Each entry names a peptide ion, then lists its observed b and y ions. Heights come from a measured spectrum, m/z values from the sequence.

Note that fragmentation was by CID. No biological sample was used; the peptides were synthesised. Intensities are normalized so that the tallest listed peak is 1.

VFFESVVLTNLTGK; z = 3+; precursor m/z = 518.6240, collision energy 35
  247.14 = 0.65 [b2]
  305.18 = 0.05 [y3]
  317.18 = 0.07 [y6^2]
  373.72 = 0.26 [y7^2]
  394.21 = 0.07 [b3]
  418.27 = 0.09 [y4]
  423.26 = 0.30 [y8^2]
  472.79 = 0.14 [y9^2]
  523.26 = 0.05 [b4]
  532.31 = 0.28 [y5]
  580.83 = 0.05 [y11^2]
  610.29 = 0.14 [b5]
  633.36 = 0.67 [y6]
  654.36 = 1.00 [y12^2]
  709.36 = 0.77 [b6]
  727.90 = 0.07 [y13^2]
  746.44 = 0.44 [y7]
  808.42 = 0.70 [b7]
  845.51 = 0.07 [y8]
  921.51 = 0.19 [b8]

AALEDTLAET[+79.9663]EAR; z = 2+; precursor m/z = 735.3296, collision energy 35
  246.16 = 0.11 [y2]
  256.17 = 0.06 [b3]
  375.20 = 0.10 [y3]
  378.65 = 0.02 [y6^2]
  385.21 = 0.04 [b4]
  435.19 = 0.04 [y7^2]
  500.24 = 0.31 [b5]
  543.23 = 0.04 [y9^2]
  556.21 = 0.24 [y4]
  601.28 = 0.34 [b6]
  607.75 = 0.20 [y10^2]
  664.29 = 0.33 [y11^2]
  685.26 = 1.00 [y5]
  699.81 = 0.41 [y12^2]
  714.37 = 0.47 [b7]
  756.29 = 0.75 [y6]
  785.40 = 0.22 [b8]
  869.38 = 0.33 [y7]
  914.45 = 0.13 [b9]
  970.42 = 0.42 [y8]
  1085.45 = 0.24 [y9]
  1095.46 = 0.02 [b10]
  1214.49 = 0.12 [y10]
  1224.50 = 0.05 [b11]
  1295.54 = 0.11 [b12]

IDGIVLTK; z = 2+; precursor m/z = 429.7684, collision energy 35
  147.11 = 0.04 [y1]
  229.12 = 0.40 [b2]
  248.16 = 0.07 [y2]
  286.14 = 0.05 [b3]
  361.24 = 0.15 [y3]
  373.23 = 0.03 [y7^2]
  399.22 = 0.12 [b4]
  460.31 = 0.58 [y4]
  498.29 = 0.04 [b5]
  573.40 = 0.04 [y5]
  611.38 = 0.02 [b6]
  630.42 = 1.00 [y6]
  712.42 = 0.03 [b7]
  745.45 = 0.25 [y7]

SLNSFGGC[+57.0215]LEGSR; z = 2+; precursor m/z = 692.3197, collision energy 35
  201.12 = 0.01 [b2]
  262.15 = 0.02 [y2]
  315.17 = 0.03 [b3]
  319.17 = 0.15 [y3]
  402.20 = 0.06 [b4]
  448.22 = 0.13 [y4]
  491.72 = 0.04 [y9^2]
  535.24 = 0.03 [y10^2]
  549.27 = 0.09 [b5]
  561.30 = 0.10 [y5]
  592.26 = 0.53 [y11^2]
  606.29 = 0.04 [b6]
  648.80 = 0.02 [y12^2]
  663.31 = 0.04 [b7]
  721.33 = 0.08 [y6]
  778.35 = 0.23 [y7]
  823.34 = 0.02 [b8]
  835.37 = 1.00 [y8]
  936.42 = 0.04 [b9]
  982.44 = 0.31 [y9]
  1065.47 = 0.10 [b10]
  1069.47 = 0.19 [y10]
  1122.49 = 0.02 [b11]
  1183.52 = 0.08 [y11]
  1209.52 = 0.03 [b12]

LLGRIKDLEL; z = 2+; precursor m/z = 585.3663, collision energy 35
  227.18 = 0.10 [b2]
  261.14 = 0.08 [y2]
  284.20 = 0.02 [b3]
  341.24 = 0.02 [b6^2]
  365.72 = 0.01 [y6^2]
  374.23 = 0.07 [y3]
  398.76 = 0.08 [b7^2]
  440.30 = 0.14 [b4]
  443.77 = 0.02 [y7^2]
  455.30 = 0.25 [b8^2]
  472.28 = 0.27 [y8^2]
  489.26 = 0.08 [y4]
  519.82 = 1.00 [b9^2]
  528.82 = 0.63 [y9^2]
  553.38 = 0.20 [b5]
  617.35 = 0.05 [y5]
  681.48 = 0.35 [b6]
  730.43 = 0.06 [y6]
  796.50 = 0.48 [b7]
  909.59 = 0.32 [b8]
  943.56 = 0.22 [y8]
  1038.63 = 0.05 [b9]
  1056.64 = 0.01 [y9]

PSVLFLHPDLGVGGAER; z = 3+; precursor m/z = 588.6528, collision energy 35
  175.12 = 0.02 [y1]
  185.09 = 0.07 [b2]
  284.16 = 0.12 [b3]
  375.20 = 0.01 [y3]
  379.71 = 0.02 [y8^2]
  397.24 = 0.19 [b4]
  432.22 = 0.08 [y4]
  485.75 = 0.56 [y10^2]
  489.24 = 0.35 [y5]
  503.77 = 0.15 [b9^2]
  544.31 = 0.07 [b5]
  554.28 = 0.18 [y11^2]
  560.31 = 0.10 [b10^2]
  610.82 = 0.14 [y12^2]
  638.36 = 0.07 [b12^2]
  645.33 = 0.21 [y7]
  657.40 = 0.08 [b6]
  666.87 = 0.03 [b13^2]
  684.36 = 0.36 [y13^2]
  740.90 = 0.63 [y14^2]
  758.42 = 0.15 [y8]
  790.43 = 0.67 [y15^2]
  794.46 = 0.25 [b7]
  795.42 = 0.11 [b16^2]
  833.95 = 1.00 [y16^2]
  873.44 = 0.05 [y9]
  970.50 = 0.51 [y10]
  1107.55 = 0.05 [y11]
  1176.64 = 0.03 [b11]

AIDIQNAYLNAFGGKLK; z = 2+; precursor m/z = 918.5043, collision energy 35
  300.16 = 0.21 [b3]
  388.29 = 0.02 [y3]
  413.24 = 0.10 [b4]
  445.31 = 0.07 [y4]
  502.33 = 0.23 [y5]
  541.30 = 0.05 [b5]
  555.82 = 0.02 [y10^2]
  648.36 = 0.07 [y12^2]
  649.40 = 0.29 [y6]
  655.34 = 0.07 [b6]
  712.39 = 0.16 [y13^2]
  720.44 = 0.25 [y7]
  726.38 = 0.17 [b7]
  768.93 = 0.80 [y14^2]
  788.91 = 0.01 [b15^2]
  826.44 = 0.80 [y15^2]
  834.48 = 0.70 [y8]
  845.45 = 0.07 [b16^2]
  882.99 = 0.05 [y16^2]
  889.44 = 0.17 [b8]
  947.57 = 0.67 [y9]
  1002.53 = 0.09 [b9]
  1110.63 = 1.00 [y10]
  1116.57 = 0.06 [b10]
  1181.67 = 0.58 [y11]
  1187.61 = 0.14 [b11]
  1295.71 = 0.88 [y12]
  1334.67 = 0.06 [b12]
  1391.70 = 0.02 [b13]
  1423.77 = 0.43 [y13]
  1448.72 = 0.02 [b14]
  1536.85 = 0.04 [y14]
  1576.81 = 0.03 [b15]
  1651.88 = 0.05 [y15]
  1689.90 = 0.07 [b16]

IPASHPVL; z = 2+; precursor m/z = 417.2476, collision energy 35
  211.14 = 0.05 [b2]
  282.18 = 0.02 [b3]
  328.22 = 0.11 [y3]
  351.70 = 0.49 [b7^2]
  360.71 = 1.00 [y7^2]
  506.27 = 0.10 [b5]
  552.31 = 0.02 [y5]
  623.35 = 0.17 [y6]
  702.39 = 0.03 [b7]
  720.40 = 0.19 [y7]

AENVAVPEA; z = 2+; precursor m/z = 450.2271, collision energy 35
  201.09 = 0.16 [b2]
  316.15 = 0.15 [y3]
  415.22 = 1.00 [y4]
  485.24 = 0.07 [b5]
  486.26 = 0.04 [y5]
  584.30 = 0.15 [b6]
  585.32 = 0.05 [y6]
  681.36 = 0.01 [b7]
  699.37 = 0.42 [y7]
  810.40 = 0.04 [b8]

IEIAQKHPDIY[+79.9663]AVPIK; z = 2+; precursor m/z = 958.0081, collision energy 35
  356.22 = 0.05 [b3]
  357.25 = 0.37 [y3]
  427.26 = 0.04 [b4]
  456.32 = 0.06 [y4]
  459.26 = 0.01 [b8^2]
  499.75 = 0.01 [y8^2]
  516.78 = 0.01 [b9^2]
  527.36 = 0.04 [y5]
  555.31 = 0.06 [b5]
  573.32 = 0.02 [b10^2]
  616.81 = 0.04 [y10^2]
  680.85 = 0.04 [y11^2]
  683.41 = 0.08 [b6]
  694.83 = 0.03 [b11^2]
  730.35 = 0.18 [b12^2]
  770.38 = 0.06 [y6]
  780.40 = 0.27 [y13^2]
  820.47 = 0.05 [b7]
  828.41 = 0.07 [b14^2]
  836.94 = 0.25 [y14^2]
  883.47 = 0.21 [y7]
  884.96 = 0.15 [b15^2]
  901.47 = 0.12 [y15^2]
  917.52 = 0.08 [b8]
  998.50 = 0.12 [y8]
  1032.55 = 0.10 [b9]
  1095.55 = 0.64 [y9]
  1145.63 = 0.07 [b10]
  1232.61 = 0.39 [y10]
  1360.70 = 0.11 [y11]
  1388.66 = 0.03 [b11]
  1459.70 = 0.06 [b12]
  1488.76 = 0.01 [y12]
  1558.77 = 1.00 [b13]
  1559.80 = 0.35 [y13]
  1768.90 = 0.01 [b15]

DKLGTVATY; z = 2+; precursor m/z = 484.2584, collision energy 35
  182.08 = 0.90 [y1]
  207.62 = 0.01 [b4^2]
  244.13 = 0.20 [b2]
  283.13 = 0.44 [y2]
  307.68 = 0.01 [b6^2]
  343.20 = 0.03 [b7^2]
  354.17 = 0.32 [y3]
  357.21 = 0.13 [b3]
  393.72 = 0.46 [b8^2]
  414.23 = 0.17 [b4]
  426.74 = 0.05 [y8^2]
  453.23 = 0.30 [y4]
  515.28 = 0.22 [b5]
  554.28 = 0.12 [y5]
  611.30 = 0.22 [y6]
  614.35 = 0.49 [b6]
  685.39 = 0.46 [b7]
  724.39 = 0.67 [y7]
  786.44 = 1.00 [b8]

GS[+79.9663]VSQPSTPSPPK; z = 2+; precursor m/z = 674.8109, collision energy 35
  341.22 = 0.03 [y3]
  405.72 = 0.02 [y8^2]
  525.30 = 0.06 [y5]
  539.19 = 0.04 [b5]
  626.35 = 1.00 [y6]
  810.44 = 0.34 [y8]
  824.32 = 0.01 [b8]
  938.49 = 0.01 [y9]
  1008.40 = 0.01 [b10]
  1025.53 = 0.02 [y10]